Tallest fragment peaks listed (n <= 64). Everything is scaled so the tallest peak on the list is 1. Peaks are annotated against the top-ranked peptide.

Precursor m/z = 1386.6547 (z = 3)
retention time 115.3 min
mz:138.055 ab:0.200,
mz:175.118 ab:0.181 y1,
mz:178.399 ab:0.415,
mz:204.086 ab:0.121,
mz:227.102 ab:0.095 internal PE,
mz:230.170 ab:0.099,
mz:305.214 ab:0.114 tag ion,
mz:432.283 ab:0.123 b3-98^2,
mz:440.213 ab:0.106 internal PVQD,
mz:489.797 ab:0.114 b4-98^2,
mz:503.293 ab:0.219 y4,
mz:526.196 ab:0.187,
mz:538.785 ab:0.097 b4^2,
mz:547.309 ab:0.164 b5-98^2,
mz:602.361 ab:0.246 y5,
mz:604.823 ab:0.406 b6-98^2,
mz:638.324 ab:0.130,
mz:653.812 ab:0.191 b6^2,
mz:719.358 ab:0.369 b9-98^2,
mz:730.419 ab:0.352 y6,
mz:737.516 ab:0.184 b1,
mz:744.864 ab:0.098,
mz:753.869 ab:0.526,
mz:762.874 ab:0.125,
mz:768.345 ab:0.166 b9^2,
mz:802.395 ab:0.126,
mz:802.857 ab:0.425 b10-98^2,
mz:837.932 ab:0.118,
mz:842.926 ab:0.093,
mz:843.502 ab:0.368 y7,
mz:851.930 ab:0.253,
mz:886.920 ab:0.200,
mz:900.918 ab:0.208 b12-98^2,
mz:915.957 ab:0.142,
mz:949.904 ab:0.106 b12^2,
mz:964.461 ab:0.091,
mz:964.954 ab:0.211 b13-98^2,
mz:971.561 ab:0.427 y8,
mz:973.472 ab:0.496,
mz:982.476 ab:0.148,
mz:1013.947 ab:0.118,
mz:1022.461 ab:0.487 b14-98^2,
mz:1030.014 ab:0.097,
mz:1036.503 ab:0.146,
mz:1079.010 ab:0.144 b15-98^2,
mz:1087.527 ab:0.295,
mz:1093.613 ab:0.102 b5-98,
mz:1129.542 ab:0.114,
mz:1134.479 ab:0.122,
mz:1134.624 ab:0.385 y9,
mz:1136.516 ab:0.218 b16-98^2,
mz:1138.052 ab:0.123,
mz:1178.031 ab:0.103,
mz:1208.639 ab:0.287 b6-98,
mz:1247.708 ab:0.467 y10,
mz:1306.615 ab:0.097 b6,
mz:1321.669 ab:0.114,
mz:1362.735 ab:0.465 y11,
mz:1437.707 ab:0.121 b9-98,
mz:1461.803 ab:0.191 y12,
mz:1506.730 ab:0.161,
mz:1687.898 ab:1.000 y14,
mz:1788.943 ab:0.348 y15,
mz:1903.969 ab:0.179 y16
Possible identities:
- [TMTpro]-K[TMTpro]GS[Phospho]DDDGGDS[Phospho]PVQDIDTPEVDLYQLQVNTLR (secure)
Elemental formula: C158[13C]14H277N41[15N]4O69P2; Calculated mass: 4156.9376 Da; Source protein: Histone deacetylase complex subunit SAP30 (SAP30, O75446); Position in protein: 129-159; Taxon: Homo sapiens; Observed mass: 4156.942 Da; Order not shown by the fragments: G2-D4, G7-D9, S10-V12, Q13-I15, P18-E19, N28-L30

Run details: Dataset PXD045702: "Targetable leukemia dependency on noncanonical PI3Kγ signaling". Derived from Homo sapiens. Recorded for this sample: extract: phosphopeptide enrichment (Fe-NTA). Enzyme: trypsin. Precursors were fragmented using HCD; instrument: Orbitrap Fusion Lumos.